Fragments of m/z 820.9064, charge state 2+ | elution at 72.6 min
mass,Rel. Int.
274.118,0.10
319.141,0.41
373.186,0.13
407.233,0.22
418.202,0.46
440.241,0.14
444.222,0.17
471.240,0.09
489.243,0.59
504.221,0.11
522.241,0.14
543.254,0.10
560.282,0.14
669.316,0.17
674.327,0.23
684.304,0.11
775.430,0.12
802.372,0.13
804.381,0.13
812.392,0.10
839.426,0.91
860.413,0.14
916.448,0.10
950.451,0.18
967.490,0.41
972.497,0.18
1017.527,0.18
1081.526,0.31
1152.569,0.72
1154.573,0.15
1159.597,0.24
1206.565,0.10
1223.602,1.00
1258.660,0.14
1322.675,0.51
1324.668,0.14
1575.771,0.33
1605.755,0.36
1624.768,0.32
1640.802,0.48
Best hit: [Carbamidomethyl]-FNVAANQGLFDLM[Oxidation]K, fair
Precursor neutral mass: 1639.798 Da
Fragment assignments:
y(11): 1223.602
y(7): 839.426
y(10): 1152.569
b(4): 489.243
y(12): 1322.675
precursor: 1640.802
b(3): 418.202
b(2): 319.141
y(8): 967.490
y(9): 1081.526
b(6): 674.327
y(3): 407.233
y(9)-64: 1017.527
b(9): 972.497
y(8)-17: 950.451
y(5): 669.316
b(5): 560.282
b(7): 802.372
y(7)-64: 775.430
precursor-17(2+): 812.392
y(11)-17: 1206.565
b(5)-17: 543.254
b(4)-18: 471.240

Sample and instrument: Proteins were proteolysed with trypsin. For these measurements the instrument was timsTOF Pro.